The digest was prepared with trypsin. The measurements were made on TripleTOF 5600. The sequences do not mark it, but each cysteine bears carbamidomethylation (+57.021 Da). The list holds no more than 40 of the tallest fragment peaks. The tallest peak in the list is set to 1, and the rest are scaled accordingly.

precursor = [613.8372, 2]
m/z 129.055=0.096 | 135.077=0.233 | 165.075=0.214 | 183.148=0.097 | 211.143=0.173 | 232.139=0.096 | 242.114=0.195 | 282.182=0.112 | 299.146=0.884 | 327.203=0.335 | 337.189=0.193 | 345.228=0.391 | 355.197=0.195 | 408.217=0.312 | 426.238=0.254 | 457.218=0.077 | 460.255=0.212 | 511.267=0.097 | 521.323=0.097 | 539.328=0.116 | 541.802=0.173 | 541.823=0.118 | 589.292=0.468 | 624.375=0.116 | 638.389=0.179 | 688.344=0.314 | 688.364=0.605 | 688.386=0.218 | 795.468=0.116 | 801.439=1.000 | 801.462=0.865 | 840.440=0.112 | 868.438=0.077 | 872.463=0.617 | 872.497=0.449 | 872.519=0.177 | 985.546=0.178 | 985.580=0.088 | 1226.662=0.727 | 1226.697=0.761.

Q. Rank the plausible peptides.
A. SGPLALVEDLGR 0.99

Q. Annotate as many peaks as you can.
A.
232.139  y2
345.228  y3
460.255  y4
589.292  y5
688.364  y6
801.439  y7
872.497  y8
985.580  y9
541.823  y10(2+)
242.114  b3
355.197  b4
426.238  b5
539.328  b6
638.389  b7
337.189  b4-H2O
408.217  b5-H2O
521.323  b6-H2O
327.203  a4
1226.697  precursor
183.148  int(PL-CO)
211.143  int(PL)
282.182  int(PLA)

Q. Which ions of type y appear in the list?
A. y2, y3, y4, y5, y6, y7, y8, y9 and y10.